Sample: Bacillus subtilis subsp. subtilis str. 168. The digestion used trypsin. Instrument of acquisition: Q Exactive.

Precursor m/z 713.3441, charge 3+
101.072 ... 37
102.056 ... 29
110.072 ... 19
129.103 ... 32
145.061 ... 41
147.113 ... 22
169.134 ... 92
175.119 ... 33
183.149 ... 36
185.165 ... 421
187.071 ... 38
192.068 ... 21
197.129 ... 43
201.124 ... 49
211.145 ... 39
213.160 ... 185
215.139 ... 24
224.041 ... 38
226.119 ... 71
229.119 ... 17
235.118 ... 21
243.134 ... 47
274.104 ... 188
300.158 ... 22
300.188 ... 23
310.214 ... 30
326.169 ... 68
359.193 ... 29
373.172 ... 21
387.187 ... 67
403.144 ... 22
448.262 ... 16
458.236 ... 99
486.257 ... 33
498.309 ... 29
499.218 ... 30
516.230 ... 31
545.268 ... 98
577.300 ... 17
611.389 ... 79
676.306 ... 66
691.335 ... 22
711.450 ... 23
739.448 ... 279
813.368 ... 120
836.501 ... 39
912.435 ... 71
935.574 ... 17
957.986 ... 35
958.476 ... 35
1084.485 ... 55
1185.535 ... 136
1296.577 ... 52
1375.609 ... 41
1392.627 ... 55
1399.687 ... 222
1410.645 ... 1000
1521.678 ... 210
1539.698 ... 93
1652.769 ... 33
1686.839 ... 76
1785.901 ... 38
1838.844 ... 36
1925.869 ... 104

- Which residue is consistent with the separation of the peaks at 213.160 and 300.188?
  Between the peaks lies a gap of 87.028, matching serine (S), for which the residue mass is 87.032.

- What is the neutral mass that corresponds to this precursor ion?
  2137.010 Da, found by subtracting 1.00728 from the m/z and multiplying the difference by 3.

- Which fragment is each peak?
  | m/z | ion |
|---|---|
| 175.119 | y1 +R |
| 458.236 | y4 +PGE |
| 545.268 | y5 +S |
| 676.306 | y6 +M |
| 813.368 | y7 +H |
| 912.435 | y8 +V |
| 1084.485 | y10 +GD |
| 1185.535 | y11 +T |
| 1410.645 | y13 +PQ |
| 1539.698 | y14 +E |
| 1652.769 | y15 +I |
| 1838.844 | y17 +GE |
| 1925.869 | y18 +S |
| 213.160 | b2 +VL |
| 300.188 | b3 +S |
| 486.257 | b5 +GE |
| 1296.577 | y12-NH3 |
| 1392.627 | y13-H2O |
| 1521.678 | y14-H2O |
| 185.165 | a2 |
| 145.061 | internal-SG |
| 187.071 | internal-GE |
| 201.124 | internal-LS |
| 215.139 | internal-EI-CO |
| 226.119 | internal-PQ |
| 243.134 | internal-EI |
| 274.104 | internal-SGE |
| 300.158 | internal-GEI |
| 373.172 | internal-TGDV |
| 387.187 | internal-LSGE |
| 499.218 | internal-PQTGD |
| 101.072 | Imm-Q |
| 102.056 | Imm-E |
| 110.072 | Imm-H |

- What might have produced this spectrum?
  VLSGEIEPQTGDVHMSPGER (prob. 99%)